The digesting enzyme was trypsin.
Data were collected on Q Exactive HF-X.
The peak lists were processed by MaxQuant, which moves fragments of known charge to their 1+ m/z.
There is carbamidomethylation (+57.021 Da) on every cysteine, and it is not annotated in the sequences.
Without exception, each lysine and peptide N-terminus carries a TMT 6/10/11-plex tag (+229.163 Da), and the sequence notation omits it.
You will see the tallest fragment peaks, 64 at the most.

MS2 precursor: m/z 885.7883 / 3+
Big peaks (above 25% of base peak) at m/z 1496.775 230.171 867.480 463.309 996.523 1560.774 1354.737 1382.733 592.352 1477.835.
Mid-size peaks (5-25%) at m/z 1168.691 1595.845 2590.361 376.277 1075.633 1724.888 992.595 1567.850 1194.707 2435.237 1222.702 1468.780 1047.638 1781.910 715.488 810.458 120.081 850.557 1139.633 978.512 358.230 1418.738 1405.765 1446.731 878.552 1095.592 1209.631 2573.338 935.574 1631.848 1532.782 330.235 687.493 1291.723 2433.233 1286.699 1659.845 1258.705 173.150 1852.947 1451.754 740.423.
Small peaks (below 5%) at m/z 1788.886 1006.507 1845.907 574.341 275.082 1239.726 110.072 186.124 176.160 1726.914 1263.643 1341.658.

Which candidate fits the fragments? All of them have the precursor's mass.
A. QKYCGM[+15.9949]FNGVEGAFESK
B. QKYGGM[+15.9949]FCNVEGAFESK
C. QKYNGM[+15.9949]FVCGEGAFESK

The answer is B.

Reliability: 0.99
Assigned peaks:
120.081	Imm-F
230.171	tag ion
330.235	a1
358.230	b1
376.277	y1
463.309	y2
574.341	y3-H2O
592.352	y3
687.493	a2
715.488	b2
810.458	y5
850.557	a3
867.480	y6
878.552	b3
935.574	b4
978.512	y7-H2O
992.595	b5
996.523	y7
1075.633	b6-CH4SO
1095.592	y8
1139.633	b6
1209.631	y9
1222.702	b7-CH4SO
1258.705	a7
1286.699	b7
1382.733	b8-CH4SO
1418.738	a8
1446.731	b8
1496.775	b9-CH4SO
1532.782	a9
1560.774	b9
1595.845	b10-CH4SO
1631.848	a10
1659.845	b10
1724.888	b11-CH4SO
1781.910	b12-CH4SO
1788.886	b11
1845.907	b12
1852.947	b13-CH4SO